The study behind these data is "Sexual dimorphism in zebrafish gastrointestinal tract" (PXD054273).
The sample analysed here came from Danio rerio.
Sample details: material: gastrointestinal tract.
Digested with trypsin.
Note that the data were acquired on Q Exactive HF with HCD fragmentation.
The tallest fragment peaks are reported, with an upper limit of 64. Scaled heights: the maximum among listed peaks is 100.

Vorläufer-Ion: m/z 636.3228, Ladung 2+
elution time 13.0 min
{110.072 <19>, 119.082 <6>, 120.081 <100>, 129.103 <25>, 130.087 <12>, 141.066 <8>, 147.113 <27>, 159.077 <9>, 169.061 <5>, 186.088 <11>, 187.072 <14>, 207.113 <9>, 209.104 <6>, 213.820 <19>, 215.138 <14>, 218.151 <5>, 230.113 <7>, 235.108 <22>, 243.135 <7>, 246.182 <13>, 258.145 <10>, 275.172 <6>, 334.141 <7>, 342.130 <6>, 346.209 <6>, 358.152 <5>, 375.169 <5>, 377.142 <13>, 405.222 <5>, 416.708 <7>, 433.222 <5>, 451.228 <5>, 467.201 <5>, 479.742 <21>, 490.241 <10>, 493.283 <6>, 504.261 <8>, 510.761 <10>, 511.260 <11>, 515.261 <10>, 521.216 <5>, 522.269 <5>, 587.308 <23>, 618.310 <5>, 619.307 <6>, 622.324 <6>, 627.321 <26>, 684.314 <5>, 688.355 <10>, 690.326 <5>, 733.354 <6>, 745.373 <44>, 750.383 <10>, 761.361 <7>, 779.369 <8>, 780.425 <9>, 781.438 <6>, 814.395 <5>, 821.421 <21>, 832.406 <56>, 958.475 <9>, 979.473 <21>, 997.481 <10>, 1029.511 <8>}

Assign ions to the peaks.
120.081 -> imm F | 147.113 -> y(1) | 627.321 -> prec-H2O 2+ | 129.103 -> y(1)-H2O | 479.742 -> y(8) 2+ | 821.421 -> y(7) | 979.473 -> b(9)-H2O | 110.072 -> imm H | 215.138 -> a(2) | 130.087 -> y(1)-NH3 | 515.261 -> y(9) 2+ | 490.241 -> b(9)-H2O 2+ | 750.383 -> y(6) | 258.145 -> y(2)-NH3 | 997.481 -> b(9) | 958.475 -> y(8) | 779.369 -> b(7) | 1029.511 -> y(9) | 504.261 -> b(5)-H2O | 761.361 -> b(7)-H2O | 243.135 -> b(2) | 622.324 -> y(5) | 493.283 -> y(4) | 275.172 -> y(2) | 346.209 -> y(3) | 733.354 -> y(6)-NH3 | 209.104 -> internal AH | 451.228 -> b(4) | 522.269 -> b(5) | 433.222 -> b(4)-H2O

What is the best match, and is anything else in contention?
1. ELAHAQEFAQK: 0.99